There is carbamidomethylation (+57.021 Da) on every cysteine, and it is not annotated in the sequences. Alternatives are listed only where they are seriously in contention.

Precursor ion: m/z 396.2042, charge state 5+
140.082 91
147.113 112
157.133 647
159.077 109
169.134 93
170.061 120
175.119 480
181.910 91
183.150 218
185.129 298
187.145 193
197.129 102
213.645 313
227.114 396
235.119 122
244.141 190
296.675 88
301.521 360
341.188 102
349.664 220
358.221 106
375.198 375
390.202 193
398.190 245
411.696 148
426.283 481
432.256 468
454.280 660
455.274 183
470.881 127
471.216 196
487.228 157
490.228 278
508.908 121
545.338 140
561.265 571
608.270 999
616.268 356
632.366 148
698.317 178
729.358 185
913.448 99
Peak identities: y1+ +R 175.119, y3+ +AE 375.198, y4+ +D 490.228, y5+ +A 561.265, y6+ +H 698.317, y6++ 349.664, y7++ +P 398.190, y12+++ 470.881, b2+ +SR 244.141, b3+ +P 341.188, b4+ +I 454.280, b2-NH3+ 227.114, a4+ 426.283, int. NTRD 487.228, y12+++ M+1 471.216
Ranking:
- SRPIINTRDEPHADAER, probability 0.99
Mods: none
Formula: C81H133N29O29
Precursor error: +1.1 ppm
Explained intensity: 43%
Bonds covered: 10 of 16
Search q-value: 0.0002
Neutral mass: 1975.985 Da
Stretches of unproven order: S1-R2, N6-E10, A15-E16

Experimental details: The specimen is from Streptomyces peucetius subsp. caesius. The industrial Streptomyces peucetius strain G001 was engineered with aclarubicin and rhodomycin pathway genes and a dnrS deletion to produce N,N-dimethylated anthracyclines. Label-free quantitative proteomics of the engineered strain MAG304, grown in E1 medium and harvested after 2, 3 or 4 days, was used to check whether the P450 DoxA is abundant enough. Protein cleavage by trypsin. Peptides were fragmented with HCD and the spectra were recorded on Q Exactive HF.